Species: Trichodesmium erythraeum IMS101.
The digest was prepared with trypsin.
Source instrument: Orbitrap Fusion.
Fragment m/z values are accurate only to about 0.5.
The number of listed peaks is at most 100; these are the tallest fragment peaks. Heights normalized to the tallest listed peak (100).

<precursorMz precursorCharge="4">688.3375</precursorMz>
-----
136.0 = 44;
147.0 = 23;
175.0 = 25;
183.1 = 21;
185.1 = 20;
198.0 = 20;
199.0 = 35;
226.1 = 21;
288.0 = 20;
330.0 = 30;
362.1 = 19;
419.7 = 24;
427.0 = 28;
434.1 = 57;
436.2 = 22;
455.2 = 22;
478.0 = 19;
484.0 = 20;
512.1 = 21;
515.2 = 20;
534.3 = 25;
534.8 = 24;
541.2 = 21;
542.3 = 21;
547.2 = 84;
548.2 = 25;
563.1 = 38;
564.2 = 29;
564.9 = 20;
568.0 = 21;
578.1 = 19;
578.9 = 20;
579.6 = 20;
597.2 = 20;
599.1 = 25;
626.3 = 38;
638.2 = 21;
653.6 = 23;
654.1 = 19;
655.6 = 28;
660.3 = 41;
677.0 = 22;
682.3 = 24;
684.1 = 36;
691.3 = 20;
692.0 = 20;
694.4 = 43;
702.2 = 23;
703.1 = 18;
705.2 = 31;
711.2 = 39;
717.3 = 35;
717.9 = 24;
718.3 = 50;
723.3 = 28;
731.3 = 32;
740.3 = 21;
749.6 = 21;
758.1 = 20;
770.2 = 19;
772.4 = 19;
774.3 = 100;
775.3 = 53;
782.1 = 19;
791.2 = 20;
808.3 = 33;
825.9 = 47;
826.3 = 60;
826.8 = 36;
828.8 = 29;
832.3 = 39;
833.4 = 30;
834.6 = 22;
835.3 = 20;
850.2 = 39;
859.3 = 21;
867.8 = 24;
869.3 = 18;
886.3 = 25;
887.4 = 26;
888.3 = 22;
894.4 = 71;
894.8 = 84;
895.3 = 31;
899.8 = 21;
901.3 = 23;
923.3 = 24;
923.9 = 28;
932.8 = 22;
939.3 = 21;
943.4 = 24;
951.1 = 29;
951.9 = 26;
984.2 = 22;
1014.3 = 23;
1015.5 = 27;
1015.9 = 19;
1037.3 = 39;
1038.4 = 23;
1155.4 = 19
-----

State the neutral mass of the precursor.
Take the m/z, subtract 1.00728, multiply what remains by 4, and you get 2749.321 Da.

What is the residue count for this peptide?
It contains 22 residues.

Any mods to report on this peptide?
The answer is yes: carbamidomethylation on C20.

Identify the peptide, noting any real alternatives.
1. QSNDNYQLHTDRYDLLNLLC[+57.0215]VR, probability 99%

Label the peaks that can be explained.
175.0 [y1 +R], 434.1 [y3 +C[+57.0215]V], 547.2 [y4 +L], 660.3 [y5 +L], 774.3 [y6 +N], 887.4 [y7 +L], 718.3 [y11^2], 825.9 [y13^2 +TD], 894.8 [y14^2 +H], 951.1 [y15^2 +L], 1015.5 [y16^2 +Q], 731.3 [y17^3 +Y], 330.0 [b3 +QSN], 850.2 [b7], 932.8 [b15^2], 198.0 [b2-18], 541.2 [b5-18], 832.3 [b7-18], 684.1 [parent-18^4], 136.0 [imm. Y], 548.2 [y4 13C]